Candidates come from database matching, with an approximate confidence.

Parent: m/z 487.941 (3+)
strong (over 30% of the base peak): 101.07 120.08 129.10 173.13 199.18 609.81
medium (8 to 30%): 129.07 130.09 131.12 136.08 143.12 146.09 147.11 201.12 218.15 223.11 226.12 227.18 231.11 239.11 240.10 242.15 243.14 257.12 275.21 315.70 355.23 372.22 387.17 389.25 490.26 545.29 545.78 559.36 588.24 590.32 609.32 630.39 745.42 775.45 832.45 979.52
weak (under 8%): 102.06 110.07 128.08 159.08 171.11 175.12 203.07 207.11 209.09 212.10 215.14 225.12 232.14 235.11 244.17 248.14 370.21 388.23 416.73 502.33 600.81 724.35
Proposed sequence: LLQQFSDAGINKK
Confidence: confident
Alternatives: none in contention
PTMs: none
Backbone bonds with an ion: 11 of 12
Protein: Translation initiation factor IF-2 (infB, B6ENE2)
Observed mass: 1460.801 Da
Fragment annotation: imm(Q) = 101.07 | imm(F) = 120.08 | internal AG = 129.07 | y1-H2O = 129.10 | y1-NH3 = 130.09 | internal GI-CO = 143.12 | y1 = 147.11 | internal GI = 171.11 | a2 = 199.18 | internal SD = 203.07 | internal FS-CO = 207.11 | b2 = 227.18 | internal FS = 235.11 | internal LQ = 242.15 | internal NK = 243.14 | internal QQ = 257.12 | y2 = 275.21 | y6 2+ = 315.70 | b3 = 355.23 | internal LQQ = 370.21 | y3-NH3 = 372.22 | y3 = 389.25 | y8 2+ = 416.73 | y9 2+ = 490.26 | y4 = 502.33 | y10-H2O 2+ = 545.29 | y10-NH3 2+ = 545.78 | y5 = 559.36 | y11-H2O 2+ = 609.32 | y11-NH3 2+ = 609.81 | y6 = 630.39 | y7 = 745.42 | y8 = 832.45 | y9 = 979.52

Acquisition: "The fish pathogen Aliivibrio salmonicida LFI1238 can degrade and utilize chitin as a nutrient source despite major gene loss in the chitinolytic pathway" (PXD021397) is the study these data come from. Material from Aliivibrio salmonicida LFI1238 was analysed. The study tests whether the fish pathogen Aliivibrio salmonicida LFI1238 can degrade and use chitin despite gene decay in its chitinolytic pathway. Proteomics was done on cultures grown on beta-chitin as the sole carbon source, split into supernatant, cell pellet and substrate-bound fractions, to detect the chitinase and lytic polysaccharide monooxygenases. Sample details: strain: LFI1238; medium: minimal medium with 1% beta-chitin as sole carbon source; time: mid-exponential phase. Proteolysis: trypsin. Precursors were fragmented using HCD; instrument: Q Exactive.